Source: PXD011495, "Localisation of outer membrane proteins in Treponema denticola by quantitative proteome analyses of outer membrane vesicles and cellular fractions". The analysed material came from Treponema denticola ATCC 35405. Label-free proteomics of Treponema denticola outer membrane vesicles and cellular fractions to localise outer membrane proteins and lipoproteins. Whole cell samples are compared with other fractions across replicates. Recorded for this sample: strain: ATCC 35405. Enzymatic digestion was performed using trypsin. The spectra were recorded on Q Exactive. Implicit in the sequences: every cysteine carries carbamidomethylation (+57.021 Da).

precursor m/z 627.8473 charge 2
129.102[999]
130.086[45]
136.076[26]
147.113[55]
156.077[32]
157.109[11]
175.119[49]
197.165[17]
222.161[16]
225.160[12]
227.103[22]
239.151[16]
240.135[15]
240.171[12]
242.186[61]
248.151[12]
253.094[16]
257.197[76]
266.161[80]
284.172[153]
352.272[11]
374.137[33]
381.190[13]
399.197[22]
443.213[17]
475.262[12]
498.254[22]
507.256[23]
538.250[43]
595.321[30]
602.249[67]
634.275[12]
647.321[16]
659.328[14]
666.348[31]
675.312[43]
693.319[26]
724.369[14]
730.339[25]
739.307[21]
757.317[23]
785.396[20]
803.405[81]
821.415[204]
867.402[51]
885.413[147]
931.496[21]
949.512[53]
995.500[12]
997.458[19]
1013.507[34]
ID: IKKPEM[Oxidation]LDHK
Chance of being right: 99%
Molecular formula: C55H95N15O16S
Precursor error: -0.1 ppm
Bonds covered: 6 of 9
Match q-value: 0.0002
Organism: Treponema denticola
Measured neutral mass: 1253.680 Da
Order taken from the database: I1-K2, P4-E5, M6-L7
Fragment ions: 129.102 (y1-H2O), 130.086 (y1-NH3), 147.113 (y1), 225.160 (b2-NH3), 242.186 (b2), 266.161 (y2-H2O), 284.172 (y2), 352.272 (b3-H2O), 374.137 (int PEM[Oxidation]), 381.190 (y3-H2O), 399.197 (y3), 443.213 (y7 2+), 475.262 (y8-CH4SO 2+), 498.254 (y8-H2O 2+), 507.256 (y8 2+), 595.321 (y5-CH4SO), 602.249 (int PEM[Oxidation]LD), 659.328 (y5), 739.307 (int PEM[Oxidation]LDH), 821.415 (y7-CH4SO), 867.402 (y7-H2O), 885.413 (y7), 949.512 (y8-CH4SO), 995.500 (y8-H2O), 1013.507 (y8)